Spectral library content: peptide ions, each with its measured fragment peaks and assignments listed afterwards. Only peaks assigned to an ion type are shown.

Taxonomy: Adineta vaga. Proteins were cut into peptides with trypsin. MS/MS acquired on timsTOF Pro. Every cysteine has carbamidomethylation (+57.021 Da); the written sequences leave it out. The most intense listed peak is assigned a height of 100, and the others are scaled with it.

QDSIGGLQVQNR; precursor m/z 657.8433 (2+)
313.12: 7 <b3-H2O>
314.10: 7 <b3-NH3>
315.17: 3 <int(SIGG)>
331.12: 5 <b3>
426.20: 7 <b4-H2O>
427.19: 4 <b4-NH3>
444.20: 3 <b4>
483.22: 3 <b5-H2O>
484.21: 5 <b5-NH3>
501.23: 3 <b5>
516.29: 14 <y4>
627.32: 4 <y5-NH3>
644.35: 34 <y5>
653.32: 3 <b7-H2O>
757.43: 18 <y6>
781.39: 4 <b8-H2O>
814.45: 31 <y7>
854.45: 3 <y8-NH3>
871.48: 100 <y8>
984.56: 15 <y9>
1071.59: 8 <y10>
Est. probability: 99%

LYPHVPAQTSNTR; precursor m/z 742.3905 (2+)
277.15: 3 <b2>
334.19: 9 <int(PHV)>
483.27: 5 <a4>
511.27: 12 <b4>
582.34: 16 <a5>
610.34: 21 <b5>
685.85: 4 <y12++>
686.35: 5 <y12++ isotope>
777.38: 4 <y7>
857.40: 3 <y8-NH3>
874.44: 100 <y8>
973.51: 14 <y9>
1110.57: 15 <y10>
1207.62: 83 <y11>
Est. probability: 99%

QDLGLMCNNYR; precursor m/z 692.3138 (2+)
227.07: 3 <b2-NH3>
244.09: 7 <b2>
286.14: 4 <int(DLG)>
321.16: 3 <y2-NH3>
339.16: 4 <b3-H2O>
340.15: 9 <b3-NH3>
396.19: 4 <b4-H2O>
397.18: 18 <b4-NH3>
414.20: 3 <b4>
435.20: 4 <y3-NH3>
452.23: 4 <y3>
509.27: 11 <b5-H2O>
510.25: 8 <b5-NH3>
527.28: 4 <b5>
549.23: 3 <y4-NH3>
566.27: 17 <y4>
726.30: 58 <y5>
840.31: 8 <y6-NH3>
857.34: 100 <y6>
970.42: 15 <y7>
1027.44: 31 <y8>
1140.53: 13 <y9>
1255.57: 4 <y10>
Est. probability: 99%